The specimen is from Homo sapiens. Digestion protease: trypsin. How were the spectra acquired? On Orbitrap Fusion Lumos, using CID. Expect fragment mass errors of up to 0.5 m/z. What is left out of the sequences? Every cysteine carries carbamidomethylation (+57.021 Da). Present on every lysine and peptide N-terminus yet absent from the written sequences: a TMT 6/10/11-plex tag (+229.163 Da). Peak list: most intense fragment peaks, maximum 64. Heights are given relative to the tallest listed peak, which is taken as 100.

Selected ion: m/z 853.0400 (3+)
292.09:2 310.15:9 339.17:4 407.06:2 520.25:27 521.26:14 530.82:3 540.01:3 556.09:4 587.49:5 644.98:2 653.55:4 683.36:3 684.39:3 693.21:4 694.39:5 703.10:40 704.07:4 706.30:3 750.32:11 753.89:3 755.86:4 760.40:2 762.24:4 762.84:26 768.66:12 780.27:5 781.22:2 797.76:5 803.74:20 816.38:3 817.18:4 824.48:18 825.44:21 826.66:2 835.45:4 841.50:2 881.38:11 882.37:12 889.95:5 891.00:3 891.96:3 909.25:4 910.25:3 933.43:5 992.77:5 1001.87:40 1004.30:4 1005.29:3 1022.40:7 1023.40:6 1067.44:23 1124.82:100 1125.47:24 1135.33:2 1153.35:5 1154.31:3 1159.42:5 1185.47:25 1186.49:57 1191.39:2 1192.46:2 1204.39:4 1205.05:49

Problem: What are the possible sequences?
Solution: GWSTSENSLNVMLESHMDCM (confidence 0.99)

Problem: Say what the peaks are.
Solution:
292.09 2 y2-H2O
310.15 9 y2
339.17 4 unknown
407.06 2 y3-H2O
520.25 27 unknown
521.26 14 unknown
530.82 3 unknown
540.01 3 unknown
556.09 4 y4
587.49 5 unknown
644.98 2 unknown
653.55 4 unknown
683.36 3 unknown
684.39 3 unknown
693.21 4 y5
694.39 5 unknown
703.10 40 b11++
704.07 4 unknown
706.30 3 unknown
750.32 11 unknown
753.89 3 unknown
755.86 4 unknown
760.40 2 unknown
762.24 4 y6-H2O
762.84 26 unknown
768.66 12 b12++
780.27 5 y6
781.22 2 y6 13C
797.76 5 unknown
803.74 20 unknown
816.38 3 unknown
817.18 4 unknown
824.48 18 unknown
825.44 21 unknown
826.66 2 unknown
835.45 4 unknown
841.50 2 unknown
881.38 11 unknown
882.37 12 unknown
889.95 5 unknown
891.00 3 unknown
891.96 3 unknown
909.25 4 y7
910.25 3 y7 13C
933.43 5 unknown
992.77 5 unknown
1001.87 40 b16++
1004.30 4 unknown
1005.29 3 unknown
1022.40 7 y8
1023.40 6 unknown
1067.44 23 b17++
1124.82 100 b18++
1125.47 24 unknown
1135.33 2 unknown
1153.35 5 y9
1154.31 3 y9 13C
1159.42 5 unknown
1185.47 25 unknown
1186.49 57 unknown
1191.39 2 unknown
1192.46 2 unknown
1204.39 4 unknown
1205.05 49 unknown

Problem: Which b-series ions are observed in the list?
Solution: b11, b12, b16, b17 and b18.